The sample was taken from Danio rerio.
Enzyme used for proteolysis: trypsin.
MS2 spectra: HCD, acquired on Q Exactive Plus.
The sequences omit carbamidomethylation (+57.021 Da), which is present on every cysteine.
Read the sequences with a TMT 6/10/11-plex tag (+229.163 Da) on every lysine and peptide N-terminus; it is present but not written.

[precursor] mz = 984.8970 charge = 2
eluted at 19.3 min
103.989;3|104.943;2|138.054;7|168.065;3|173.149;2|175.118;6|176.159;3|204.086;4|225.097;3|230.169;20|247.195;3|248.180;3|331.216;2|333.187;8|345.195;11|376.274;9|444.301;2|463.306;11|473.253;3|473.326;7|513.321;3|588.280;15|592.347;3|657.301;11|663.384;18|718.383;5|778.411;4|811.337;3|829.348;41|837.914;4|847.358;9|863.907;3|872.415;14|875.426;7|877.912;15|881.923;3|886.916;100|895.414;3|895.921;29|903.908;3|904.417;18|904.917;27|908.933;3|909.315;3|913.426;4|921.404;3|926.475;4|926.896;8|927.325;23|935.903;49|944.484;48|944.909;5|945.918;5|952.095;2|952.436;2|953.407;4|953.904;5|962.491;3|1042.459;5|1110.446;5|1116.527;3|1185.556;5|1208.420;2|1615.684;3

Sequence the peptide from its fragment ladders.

The precursor, m/z 984.8970 with charge state 2+, has neutral mass 1967.779 Da.

y-ion ladder, read starting at the C-terminus, from H2O plus a proton (19.018):
y1 376.274: +357.256 = K(+229.16)
y2 463.306: +87.032 = S
y3 592.347: +129.041 = E
y4 663.384: +71.037 = A
y5 778.411: +115.027 = D
y 1042.459: +264.048 = an open gap
Intact peptide (MH+) less the final y ion: 926.33 = an open gap

b ladder, starting at 1.007 for a proton, read from the N-terminus:
b1 345.195: +344.188 = D with the terminal +229.16
b2 473.253: +128.058 = Q
b3 588.280: +115.027 = D
b 927.325: +339.045 = an open gap

So far the sequence reads DQD<gap 339.045><gap 264.048>DAESK, with masses in place of the unread parts.

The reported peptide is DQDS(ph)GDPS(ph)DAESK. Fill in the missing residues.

339.045: S(ph)GD, 339.047 by calculation
264.048: PS(ph), 264.051 by calculation
Peptide mass: 1967.780 Da (calculated).

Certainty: 99%
Explained peaks: [(376.274, "y1 +K"), (463.306, "y2 +S"), (592.347, "y3 +E"), (663.384, "y4 +A"), (778.411, "y5 +D"), (1042.459, "y7 +PS(ph)"), (345.195, "b1 +D"), (473.253, "b2 +Q"), (588.280, "b3 +D"), (927.325, "b6 +S(ph)GD"), (944.484, "y7-H3PO4"), (1116.527, "y9-H3PO4"), (657.301, "b4-H3PO4"), (829.348, "b6-H3PO4"), (909.315, "b6-H2O"), (1208.420, "b9-H3PO4"), (935.903, "precursor-H3PO4^2"), (230.169, "cleaved tag")]